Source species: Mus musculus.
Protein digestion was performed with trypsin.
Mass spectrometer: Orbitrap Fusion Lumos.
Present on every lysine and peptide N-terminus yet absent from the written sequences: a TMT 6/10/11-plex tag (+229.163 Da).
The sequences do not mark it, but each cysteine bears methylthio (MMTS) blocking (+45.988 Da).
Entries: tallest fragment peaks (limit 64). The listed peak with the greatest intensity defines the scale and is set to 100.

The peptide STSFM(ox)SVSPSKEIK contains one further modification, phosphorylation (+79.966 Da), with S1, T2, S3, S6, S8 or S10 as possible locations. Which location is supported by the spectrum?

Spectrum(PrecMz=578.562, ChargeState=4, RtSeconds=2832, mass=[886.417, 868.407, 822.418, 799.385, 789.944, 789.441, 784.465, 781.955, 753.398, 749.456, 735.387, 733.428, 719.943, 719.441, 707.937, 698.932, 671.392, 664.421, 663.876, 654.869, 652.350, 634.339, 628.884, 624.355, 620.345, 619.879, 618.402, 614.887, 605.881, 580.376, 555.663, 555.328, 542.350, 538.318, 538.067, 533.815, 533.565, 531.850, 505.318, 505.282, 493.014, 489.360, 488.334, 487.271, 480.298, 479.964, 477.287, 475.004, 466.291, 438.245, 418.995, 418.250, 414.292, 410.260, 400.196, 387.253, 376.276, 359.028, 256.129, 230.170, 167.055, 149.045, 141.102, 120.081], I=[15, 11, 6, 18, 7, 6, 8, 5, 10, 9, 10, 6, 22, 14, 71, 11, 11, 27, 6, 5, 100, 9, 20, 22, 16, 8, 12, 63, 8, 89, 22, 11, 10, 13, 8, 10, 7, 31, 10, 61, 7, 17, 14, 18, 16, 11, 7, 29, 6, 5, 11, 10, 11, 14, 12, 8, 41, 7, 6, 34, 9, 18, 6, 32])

Modification site S8, peptide STSFM(ox)SVS(ph)PSKEIK. A fit to y7^2 at 663.876 and b6 at 886.417 is obtained with S8 and not with S6. Judged by y6^3 at 387.253, y5^2 at 531.850 and y6^2 at 580.376, the fit is to S8 and not to S10. The site that agrees with b3 at 505.282, b4 at 652.350 and b5 at 799.385 is S8 and not S3.

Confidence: confident, 99%
Annotated peaks: 120.081 (F immonium), 230.170 (intact tag), 376.276 (y1), 387.253 (y6^3), 418.250 (b2), 477.287 (a3), 487.271 (b3-H2O), 488.334 (y4^2), 489.360 (y2), 505.282 (b3), 531.850 (y5^2), 542.350 (internal PSK), 580.376 (y6^2), 614.887 (y7-H3PO4^2), 618.402 (y3), 624.355 (a4), 634.339 (b4-H2O), 652.350 (b4), 654.869 (y7-H2O^2), 663.876 (y7^2), 664.421 (y8-H3PO4^2), 671.392 (internal PSKE), 707.937 (y9-H3PO4^2), 735.387 (b5-CH4SO), 799.385 (b5), 822.418 (b6-CH4SO), 868.407 (b6-H2O), 886.417 (b6)